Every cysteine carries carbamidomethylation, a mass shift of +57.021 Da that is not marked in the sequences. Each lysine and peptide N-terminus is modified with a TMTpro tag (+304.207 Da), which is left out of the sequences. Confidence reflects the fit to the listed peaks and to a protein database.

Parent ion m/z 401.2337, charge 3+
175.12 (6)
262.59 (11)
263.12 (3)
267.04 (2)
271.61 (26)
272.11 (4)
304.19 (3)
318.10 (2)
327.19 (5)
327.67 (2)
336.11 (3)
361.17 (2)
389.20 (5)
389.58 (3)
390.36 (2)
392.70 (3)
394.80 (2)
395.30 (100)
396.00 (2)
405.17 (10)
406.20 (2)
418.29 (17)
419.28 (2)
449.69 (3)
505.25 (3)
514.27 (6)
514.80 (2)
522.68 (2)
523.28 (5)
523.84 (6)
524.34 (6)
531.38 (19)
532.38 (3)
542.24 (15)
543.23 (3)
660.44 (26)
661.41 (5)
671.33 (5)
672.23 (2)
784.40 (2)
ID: ILEHTER (prob. 0.99)
Modifications: only the fixed ones; Formula: C46[13C]7H89N13[15N]2O16; Protein match: N5,N10-methylenetetrahydromethanopterin reductase-related protein (KY5_6757, A0A291QK15); Residues: 50-56
Fragment assignments: 175.12 y1, 262.59 y4-H2O++ or y6+++, 271.61 y4++, 304.19 y2, 327.19 y5-H2O++, 336.11 y5++, 392.70 y6++, 395.30 precursor-H2O+++, 405.17 y3, 406.20 y3 isotope, 418.29 b1, 419.28 b1 isotope, 449.69 b5++, 505.25 b6-H2O++, 514.27 b6++, 531.38 b2, 532.38 b2 isotope, 542.24 y4, 543.23 y4 isotope, 660.44 b3, 661.41 b3 isotope, 671.33 y5, 672.23 y5 isotope, 784.40 y6

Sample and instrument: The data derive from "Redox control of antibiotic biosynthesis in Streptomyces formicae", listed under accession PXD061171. Sample: Streptomyces formicae. Sample conditions: material: whole-cell biomass; medium: SFM agar; time: 5 days growth. The protease used was trypsin. The fragmentation method was CID, and the measurements were made on Orbitrap Eclipse. Fragments were measured at unit resolution, so match them within 0.5 m/z.